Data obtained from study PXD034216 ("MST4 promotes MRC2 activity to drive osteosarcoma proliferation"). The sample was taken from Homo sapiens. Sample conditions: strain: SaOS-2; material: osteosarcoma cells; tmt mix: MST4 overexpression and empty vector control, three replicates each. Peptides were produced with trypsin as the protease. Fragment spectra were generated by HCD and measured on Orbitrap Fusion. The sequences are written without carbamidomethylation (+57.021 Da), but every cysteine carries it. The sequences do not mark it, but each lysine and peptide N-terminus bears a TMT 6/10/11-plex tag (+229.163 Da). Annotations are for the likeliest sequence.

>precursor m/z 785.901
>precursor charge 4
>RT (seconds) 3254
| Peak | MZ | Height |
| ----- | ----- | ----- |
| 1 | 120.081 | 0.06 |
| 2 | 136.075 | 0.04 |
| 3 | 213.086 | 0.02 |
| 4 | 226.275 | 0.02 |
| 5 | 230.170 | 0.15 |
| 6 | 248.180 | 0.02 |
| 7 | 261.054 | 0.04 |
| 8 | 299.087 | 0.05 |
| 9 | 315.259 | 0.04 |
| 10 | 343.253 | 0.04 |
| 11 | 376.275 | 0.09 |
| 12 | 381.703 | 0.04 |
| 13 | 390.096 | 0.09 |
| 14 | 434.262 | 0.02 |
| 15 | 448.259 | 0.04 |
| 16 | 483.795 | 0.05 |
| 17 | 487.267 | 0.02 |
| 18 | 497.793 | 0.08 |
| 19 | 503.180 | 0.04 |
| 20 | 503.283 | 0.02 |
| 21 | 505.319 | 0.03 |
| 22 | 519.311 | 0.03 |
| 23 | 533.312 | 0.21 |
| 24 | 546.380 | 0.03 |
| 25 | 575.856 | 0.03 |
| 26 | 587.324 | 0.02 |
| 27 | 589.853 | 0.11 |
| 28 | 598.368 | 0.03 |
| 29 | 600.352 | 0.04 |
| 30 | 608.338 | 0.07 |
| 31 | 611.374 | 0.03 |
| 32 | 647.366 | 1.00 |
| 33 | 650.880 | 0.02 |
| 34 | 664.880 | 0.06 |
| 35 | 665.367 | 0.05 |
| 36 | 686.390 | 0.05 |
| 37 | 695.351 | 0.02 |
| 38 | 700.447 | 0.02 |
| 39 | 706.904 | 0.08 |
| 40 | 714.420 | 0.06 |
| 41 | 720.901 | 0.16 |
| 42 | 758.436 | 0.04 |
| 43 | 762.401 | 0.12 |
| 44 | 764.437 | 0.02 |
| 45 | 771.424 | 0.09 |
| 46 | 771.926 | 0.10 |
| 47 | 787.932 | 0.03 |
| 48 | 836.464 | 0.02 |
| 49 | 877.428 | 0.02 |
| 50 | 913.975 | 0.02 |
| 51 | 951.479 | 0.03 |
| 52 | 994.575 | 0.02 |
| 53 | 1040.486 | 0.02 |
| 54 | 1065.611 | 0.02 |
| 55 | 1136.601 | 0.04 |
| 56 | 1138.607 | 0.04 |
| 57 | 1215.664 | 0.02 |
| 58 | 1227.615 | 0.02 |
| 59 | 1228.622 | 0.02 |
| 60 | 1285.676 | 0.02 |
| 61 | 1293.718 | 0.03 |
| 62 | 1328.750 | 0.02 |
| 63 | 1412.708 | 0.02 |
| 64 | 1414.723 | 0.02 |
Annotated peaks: {"376.28": "y1", "505.32": "y2", "762.40": "y4", "381.70": "y4^2+", "877.43": "y5", "1040.49": "y6", "1215.66": "b9", "608.34": "b9^2+", "1328.75": "b10", "664.88": "b10^2+", "714.42": "b11^2+", "787.93": "b12^2+", "836.46": "b13^2+", "913.98": "b15-NH3^2+", "136.08": "imm Y", "230.17": "cleaved tag"}
Potential peptides:
1) RVLECLASGIVM[+15.9949]PDGSGIYDPCEK, 90%
Mods: oxidation on M12
Intensity explained: 21%
Backbone bonds with an ion: 10 of 23
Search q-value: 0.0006
From protein: Interleukin enhancer-binding factor 3 (ILF3, Q12906)
Location: 274-297
Observed mass: 3139.575 Da